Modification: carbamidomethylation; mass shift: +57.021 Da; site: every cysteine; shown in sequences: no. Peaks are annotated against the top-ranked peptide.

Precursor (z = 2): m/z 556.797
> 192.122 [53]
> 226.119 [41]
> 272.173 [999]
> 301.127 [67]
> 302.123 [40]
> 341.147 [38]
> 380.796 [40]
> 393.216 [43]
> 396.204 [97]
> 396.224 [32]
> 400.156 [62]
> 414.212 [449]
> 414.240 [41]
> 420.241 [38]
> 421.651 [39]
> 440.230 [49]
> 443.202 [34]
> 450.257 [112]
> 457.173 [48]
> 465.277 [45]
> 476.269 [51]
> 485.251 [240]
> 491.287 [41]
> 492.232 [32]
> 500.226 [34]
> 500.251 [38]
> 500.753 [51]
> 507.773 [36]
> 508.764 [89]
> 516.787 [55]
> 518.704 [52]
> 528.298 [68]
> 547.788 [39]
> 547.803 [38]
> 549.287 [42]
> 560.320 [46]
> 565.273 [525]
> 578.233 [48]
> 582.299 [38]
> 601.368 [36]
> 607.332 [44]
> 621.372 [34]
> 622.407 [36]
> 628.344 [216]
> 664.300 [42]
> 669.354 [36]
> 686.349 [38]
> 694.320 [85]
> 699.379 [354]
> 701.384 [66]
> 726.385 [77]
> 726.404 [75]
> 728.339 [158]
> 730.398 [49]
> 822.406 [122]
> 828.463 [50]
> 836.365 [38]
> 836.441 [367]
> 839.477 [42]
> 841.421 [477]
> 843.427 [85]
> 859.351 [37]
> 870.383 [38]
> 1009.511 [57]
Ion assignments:
y2 +PR	272.17
y6	628.34
y7 +A	699.38
y8 +H	836.44
y9²⁺ +Y	500.25
b3 +LYH	414.21
b4 +A	485.25
b7 +AGL	726.39
b8 +D	841.42
b3-H2O	396.20
p-H2O²⁺	547.79
int(YHAA)	443.20
Peptide: LYHAAGLDPR - 99%
Mods: none | Chemical formula: C50H77N15O14 | Calculated monoisotopic mass: 1111.5774 Da | Backbone bonds with an ion: 6 of 9 | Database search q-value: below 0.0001 | Species: Caulobacter vibrioides | Neutral mass: 1111.579 Da

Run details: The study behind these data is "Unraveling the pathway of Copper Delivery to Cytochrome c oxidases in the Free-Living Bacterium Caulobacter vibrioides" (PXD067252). The sample was taken from Caulobacter vibrioides NA1000. Experimental condition: strain: NA1000; material: whole cells. The proteins underwent trypsin digestion. Which instrument? timsTOF Pro.